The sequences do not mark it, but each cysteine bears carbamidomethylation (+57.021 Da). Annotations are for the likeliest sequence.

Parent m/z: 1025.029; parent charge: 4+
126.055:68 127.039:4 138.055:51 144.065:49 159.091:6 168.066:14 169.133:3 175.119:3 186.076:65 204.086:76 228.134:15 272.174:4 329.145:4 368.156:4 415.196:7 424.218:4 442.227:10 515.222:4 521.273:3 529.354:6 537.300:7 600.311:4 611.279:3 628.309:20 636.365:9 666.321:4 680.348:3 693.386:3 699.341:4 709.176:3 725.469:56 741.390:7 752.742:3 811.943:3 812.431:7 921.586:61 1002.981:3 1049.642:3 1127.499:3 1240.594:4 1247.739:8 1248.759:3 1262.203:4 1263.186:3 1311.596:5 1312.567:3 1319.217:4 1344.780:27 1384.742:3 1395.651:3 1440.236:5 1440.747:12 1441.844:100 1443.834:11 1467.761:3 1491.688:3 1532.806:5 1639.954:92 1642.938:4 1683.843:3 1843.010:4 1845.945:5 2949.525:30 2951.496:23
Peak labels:
  138.055 HexNAc fragment
  144.065 HexNAc fragment
  159.091 imm W
  168.066 HexNAc-2H2O
  175.119 y1
  186.076 HexNAc-H2O
  204.086 HexNAc
  228.134 b2
  329.145 NVD internal
  415.196 DWL internal
  424.218 b4-H2O
  442.227 b4
  515.222 NVDW internal
  521.273 PPPTQ internal
  529.354 y4
  600.311 a5
  611.279 b5-NH3
  628.309 b5
  725.469 y6
  741.390 b6
  812.431 b7
  921.586 y8
  1049.642 y9
  1247.739 y11
  1344.780 y12
  1440.236 y27(2+)
  1440.747 y27(2+) 13C
  1441.844 y13
  1639.954 y15
  1845.945 Y0(2+)
Putative peptide: INVDWLANENGATFQGAHLPTPPPTQPVPVLIQR and O-linked sugar of composition HexNAc2 (+406.159 Da), position not fixed by the fragments
Estimated confidence: good
Precursor neutral mass: 4096.087 Da

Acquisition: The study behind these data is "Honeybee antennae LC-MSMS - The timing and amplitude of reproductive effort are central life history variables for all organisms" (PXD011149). Species of origin: Apis mellifera. Protease: trypsin. Instrument: Q Exactive.